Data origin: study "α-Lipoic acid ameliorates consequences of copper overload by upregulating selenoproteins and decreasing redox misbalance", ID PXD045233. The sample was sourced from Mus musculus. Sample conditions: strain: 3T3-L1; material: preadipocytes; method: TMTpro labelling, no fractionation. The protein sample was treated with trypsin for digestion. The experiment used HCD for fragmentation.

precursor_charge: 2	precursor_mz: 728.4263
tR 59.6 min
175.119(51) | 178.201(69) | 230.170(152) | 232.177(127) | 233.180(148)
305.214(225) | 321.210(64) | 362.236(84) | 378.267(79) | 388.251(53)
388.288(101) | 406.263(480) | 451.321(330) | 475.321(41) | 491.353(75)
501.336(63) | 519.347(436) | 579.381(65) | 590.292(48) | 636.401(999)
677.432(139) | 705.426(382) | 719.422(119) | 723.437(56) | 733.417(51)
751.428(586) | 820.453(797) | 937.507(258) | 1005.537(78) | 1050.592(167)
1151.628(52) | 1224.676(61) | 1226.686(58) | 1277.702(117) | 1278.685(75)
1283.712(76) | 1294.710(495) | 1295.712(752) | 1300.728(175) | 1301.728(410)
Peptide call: [+304.2071]-TLWN[+0.9840]GQK[+304.2071]
Chance of being right: 0.99
Runners-up: none found
Calculated mass: 1454.8379 Da
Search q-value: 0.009
Species: Mus musculus
Measured neutral mass: 1454.838 Da
Order not shown by the fragments: none
Fragment annotation: 305.214 [intact tag] | 378.267 [a1] | 406.263 [b1] | 451.321 [y1] | 491.353 [a2] | 501.336 [b2-18] | 519.347 [b2] | 579.381 [y2] | 636.401 [y3] | 677.432 [a3] | 705.426 [b3] | 719.422 [precursor-18^2+] | 733.417 [y4-18] | 751.428 [y4] | 820.453 [b4] | 937.507 [y5] | 1005.537 [b6] | 1050.592 [y6]